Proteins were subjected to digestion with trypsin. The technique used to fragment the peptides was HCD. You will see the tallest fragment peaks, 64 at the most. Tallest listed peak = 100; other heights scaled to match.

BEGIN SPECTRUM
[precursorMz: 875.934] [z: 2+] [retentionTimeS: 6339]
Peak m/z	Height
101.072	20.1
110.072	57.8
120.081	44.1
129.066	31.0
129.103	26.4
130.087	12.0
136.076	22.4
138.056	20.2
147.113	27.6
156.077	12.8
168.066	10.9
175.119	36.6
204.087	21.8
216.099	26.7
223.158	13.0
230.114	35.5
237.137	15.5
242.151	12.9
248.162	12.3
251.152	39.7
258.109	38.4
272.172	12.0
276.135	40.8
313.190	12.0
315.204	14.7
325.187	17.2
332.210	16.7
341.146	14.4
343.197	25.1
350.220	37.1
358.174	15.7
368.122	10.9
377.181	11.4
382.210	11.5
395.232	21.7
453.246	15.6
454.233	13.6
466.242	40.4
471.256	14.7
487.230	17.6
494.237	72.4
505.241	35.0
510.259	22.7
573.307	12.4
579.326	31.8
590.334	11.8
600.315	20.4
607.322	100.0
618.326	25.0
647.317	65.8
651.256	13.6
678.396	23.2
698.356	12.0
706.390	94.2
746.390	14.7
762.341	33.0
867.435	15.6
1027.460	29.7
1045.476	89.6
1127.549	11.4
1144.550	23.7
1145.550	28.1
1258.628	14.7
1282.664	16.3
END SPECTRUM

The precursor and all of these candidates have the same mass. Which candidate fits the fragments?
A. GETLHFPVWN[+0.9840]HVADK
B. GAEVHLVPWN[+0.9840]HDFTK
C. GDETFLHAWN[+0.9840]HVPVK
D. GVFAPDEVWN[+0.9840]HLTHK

B, peptide GAEVHLVPWN[+0.9840]HDFTK. The matched b and y ions number 1 for A, 13 for B, 1 for C and 1 for D.

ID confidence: 99%
Ion assignments: 607.322 b6, 706.390 b7, 1045.476 y8, 494.237 b5, 647.317 y5, 110.072 immonium H, 120.081 immonium F, 466.242 a5, 251.152 int(HL), 258.109 b3, 350.220 int(VHL), 230.114 a3, 762.341 y6, 579.326 a6, 129.066 b2, 1027.460 y8-H2O, 1145.550 y9 isotope, 147.113 y1, 129.103 y1-H2O, 1144.550 y9, 678.396 a7, 510.259 y4, 395.232 y3, 101.072 a2, 237.137 int(VH), 651.256 int(PWN[+0.9840]HD), 223.158 int(HL-CO), 248.162 y2, 130.087 y1-NH3, 368.122 int(N[+0.9840]HD)